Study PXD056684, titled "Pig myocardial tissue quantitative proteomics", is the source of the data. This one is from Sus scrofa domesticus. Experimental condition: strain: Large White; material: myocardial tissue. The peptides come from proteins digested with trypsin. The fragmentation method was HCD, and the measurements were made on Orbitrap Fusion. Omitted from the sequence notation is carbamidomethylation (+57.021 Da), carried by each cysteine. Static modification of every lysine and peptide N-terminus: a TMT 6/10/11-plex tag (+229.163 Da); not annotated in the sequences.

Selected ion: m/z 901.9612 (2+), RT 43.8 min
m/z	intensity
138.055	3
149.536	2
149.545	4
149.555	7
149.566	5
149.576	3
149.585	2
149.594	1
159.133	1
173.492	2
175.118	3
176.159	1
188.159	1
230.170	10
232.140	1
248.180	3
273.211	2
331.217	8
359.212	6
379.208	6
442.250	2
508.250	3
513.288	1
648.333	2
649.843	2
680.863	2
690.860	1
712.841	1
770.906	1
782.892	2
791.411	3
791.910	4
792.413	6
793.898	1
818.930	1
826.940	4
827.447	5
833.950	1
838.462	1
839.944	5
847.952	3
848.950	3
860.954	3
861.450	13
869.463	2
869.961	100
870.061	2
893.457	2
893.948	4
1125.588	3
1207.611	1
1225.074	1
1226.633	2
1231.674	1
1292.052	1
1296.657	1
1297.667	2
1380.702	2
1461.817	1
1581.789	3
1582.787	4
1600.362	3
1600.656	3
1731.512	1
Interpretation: EM(ox)ATMKEEFGR
Estimated probability: 90%
Modifications: oxidation on M2 | Error: -1.7 ppm | Share of listed intensity explained: 54% | Backbone bonds with an ion: 8 of 10 | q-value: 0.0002 | Observed mass: 1801.908 Da | Stretches of unproven order: M5-E7
Fragment ions:
y1	175.118
intact tag	230.170
y2	232.140
a1	331.217
b1	359.212
y3	379.208
b2-CH4SO	442.250
y4	508.250
b3-CH4SO	513.288
b7++	648.333
p-CH4SO++	869.961
y7	1125.588
y8	1226.633
b7-CH4SO	1231.674
y9	1297.667
y10-CH4SO	1380.702